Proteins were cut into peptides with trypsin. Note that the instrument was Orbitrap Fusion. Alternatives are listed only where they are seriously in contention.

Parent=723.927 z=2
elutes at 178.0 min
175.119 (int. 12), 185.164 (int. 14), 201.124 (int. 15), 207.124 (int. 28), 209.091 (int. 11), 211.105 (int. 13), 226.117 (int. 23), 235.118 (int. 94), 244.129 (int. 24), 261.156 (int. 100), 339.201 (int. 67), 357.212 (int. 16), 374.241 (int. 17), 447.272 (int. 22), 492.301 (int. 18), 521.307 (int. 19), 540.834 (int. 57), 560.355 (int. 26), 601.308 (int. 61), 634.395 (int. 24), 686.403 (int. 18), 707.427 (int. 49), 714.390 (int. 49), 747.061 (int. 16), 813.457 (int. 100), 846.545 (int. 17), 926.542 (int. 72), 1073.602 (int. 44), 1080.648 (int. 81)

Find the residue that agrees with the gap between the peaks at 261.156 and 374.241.
A gap of 113.085 fits leucine or isoleucine (L/I), residue mass 113.084.

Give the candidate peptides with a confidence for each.
(-17.03)-QVGVPHLVIFLNK, probability 99%

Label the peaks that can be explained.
{"261.156": "y2", "374.241": "y3", "521.307": "y4", "634.395": "y5", "846.545": "y7", "492.301": "y8 2+", "1080.648": "y9", "540.834": "y9 2+", "211.105": "b2", "601.308": "b6", "714.390": "b7", "813.457": "b8", "926.542": "b9", "1073.602": "b10", "244.129": "y2-NH3", "357.212": "y3-NH3", "207.124": "int(PH-CO)", "235.118": "int(PH)", "447.272": "int(VPHL)", "560.355": "int(PHLVI)", "707.427": "int(PHLVIF)"}